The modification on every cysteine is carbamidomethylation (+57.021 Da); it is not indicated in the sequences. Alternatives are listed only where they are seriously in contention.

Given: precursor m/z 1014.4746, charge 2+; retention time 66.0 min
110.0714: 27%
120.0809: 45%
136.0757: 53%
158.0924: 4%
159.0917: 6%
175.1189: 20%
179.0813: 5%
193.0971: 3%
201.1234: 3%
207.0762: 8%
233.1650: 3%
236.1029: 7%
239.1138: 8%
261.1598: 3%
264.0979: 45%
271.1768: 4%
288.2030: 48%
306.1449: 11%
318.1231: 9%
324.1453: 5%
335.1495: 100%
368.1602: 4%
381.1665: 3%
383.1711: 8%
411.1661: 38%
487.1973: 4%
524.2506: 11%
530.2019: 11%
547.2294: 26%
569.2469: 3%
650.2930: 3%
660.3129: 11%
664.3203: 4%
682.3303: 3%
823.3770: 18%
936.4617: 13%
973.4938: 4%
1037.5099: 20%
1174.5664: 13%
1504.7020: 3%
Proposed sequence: [Carbamyl]-GYFLSGWHTIYLPDCR 99%
Chemical formula: C94H130N24O25S
Calculated mass: 2026.9360 Da
Precursor mass error: -0.7 ppm
Explained intensity: 83%
Bonds covered: 11 of 15
Protein: Ficolin-1 (FCN1, O00602)
Species: Homo sapiens
Measured neutral mass: 2026.935 Da
Order not shown by the fragments: G1-Y2, S5-W7, P13-D14
Explained peaks:
175.1189,y1
335.1495,y2
547.2294,y4
660.3129,y5
823.3770,y6
936.4617,y7
1037.5099,y8
1174.5664,y9
1504.7020,y12
264.0979,b2
411.1661,b3
524.2506,b4
158.0924,y1-NH3
318.1231,y2-NH3
530.2019,y4-NH3
650.2930,b6-H2O
236.1029,a2
383.1711,a3
201.1234,int LS
233.1650,int FL-CO
239.1138,int HT
261.1598,int FL
324.1453,int WH
381.1665,int GWH
110.0714,immonium H
120.0809,immonium F
136.0757,immonium Y
159.0917,immonium W

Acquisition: Species: Homo sapiens. Conditions of this sample: clinical group: histologically normal; time: adult; material: monocytes; extract: basic reversed-phase peptide fractionation; method: basic reversed-phase fractionation, LTQ Orbitrap Velos; fraction: 02. The proteins were cleaved with trypsin. Fragmentation by HCD.